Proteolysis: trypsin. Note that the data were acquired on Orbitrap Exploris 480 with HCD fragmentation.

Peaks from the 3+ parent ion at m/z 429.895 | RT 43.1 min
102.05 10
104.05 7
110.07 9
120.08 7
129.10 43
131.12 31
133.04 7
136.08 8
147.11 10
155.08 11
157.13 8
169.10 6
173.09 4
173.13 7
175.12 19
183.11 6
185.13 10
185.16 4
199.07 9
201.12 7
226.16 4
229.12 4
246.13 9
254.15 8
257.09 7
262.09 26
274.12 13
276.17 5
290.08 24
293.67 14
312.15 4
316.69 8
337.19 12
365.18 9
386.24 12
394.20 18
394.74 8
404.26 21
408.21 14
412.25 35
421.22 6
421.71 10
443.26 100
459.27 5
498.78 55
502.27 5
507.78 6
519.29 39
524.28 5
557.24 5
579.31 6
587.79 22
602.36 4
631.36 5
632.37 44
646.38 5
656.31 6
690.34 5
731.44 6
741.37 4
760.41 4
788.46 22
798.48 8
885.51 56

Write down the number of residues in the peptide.
Length: 11 residues.

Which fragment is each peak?
175.12 y1 | 276.17 y2 | 404.26 y3 | 519.29 y4 | 632.37 y5 | 316.69 y5^2+ | 731.44 y6 | 788.46 y7 | 885.51 y8 | 443.26 y8^2+ | 507.78 y9^2+ | 587.79 y10^2+ | 274.12 b2 | 557.24 b5 | 656.31 b6 | 498.78 y9-H2O^2+ | 246.13 a2 | 155.08 internal PG | 201.12 internal ID-CO | 229.12 internal ID | 254.15 internal PGV | 262.09 internal C(cam)E-CO | 290.08 internal C(cam)E | 102.05 E immonium | 133.04 C(cam) immonium

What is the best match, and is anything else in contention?
LC(cam)EPGVIDKTR 0.99